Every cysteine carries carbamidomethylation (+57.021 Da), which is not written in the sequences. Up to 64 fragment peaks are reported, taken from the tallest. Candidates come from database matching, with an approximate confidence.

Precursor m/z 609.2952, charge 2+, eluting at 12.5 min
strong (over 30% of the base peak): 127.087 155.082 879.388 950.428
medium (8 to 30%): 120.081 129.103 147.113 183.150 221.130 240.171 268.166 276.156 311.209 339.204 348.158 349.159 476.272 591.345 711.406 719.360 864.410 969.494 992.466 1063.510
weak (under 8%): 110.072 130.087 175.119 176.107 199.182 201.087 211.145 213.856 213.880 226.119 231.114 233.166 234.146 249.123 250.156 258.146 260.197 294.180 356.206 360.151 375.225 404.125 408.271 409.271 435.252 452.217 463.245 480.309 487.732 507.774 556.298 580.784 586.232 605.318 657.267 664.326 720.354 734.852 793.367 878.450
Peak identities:
b2 155.082
y8 950.428
a2 127.087
y7 879.388
y9 1063.510
b3 268.166
y1 147.113
a3 240.171
y1-H2O 129.103
y6 719.360
int. PI-CO 183.150
y4 476.272
y2 276.156
b4 339.204
a4 311.209
y1-NH3 130.087
y10^2+ 580.784
y2-H2O 258.146
y3 375.225
b3-H2O 250.156
int. PI 211.145
int. CNE 404.125
y5 605.318
Top candidate: GPIACNETVEK
Reliability: firm
Modified residues: only the fixed ones
Molecular formula: C50H84N14O19S
Monoisotopic mass: 1216.5758 Da
Precursor error: +0.0 ppm
Bonds covered: 10 of 10
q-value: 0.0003
From protein: Proteasome activator complex subunit 1 (psme1, Q9PTH5)
Protein positions: 99-109
Taxon: Danio rerio
Measured neutral mass: 1216.576 Da
Cleavage: one end was not made by the enzyme
Order taken from the database: none

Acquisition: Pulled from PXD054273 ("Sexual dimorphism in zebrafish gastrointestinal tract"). Sample organism: Danio rerio. Peptides were produced with trypsin as the protease. Run on Q Exactive HF, fragmented with HCD.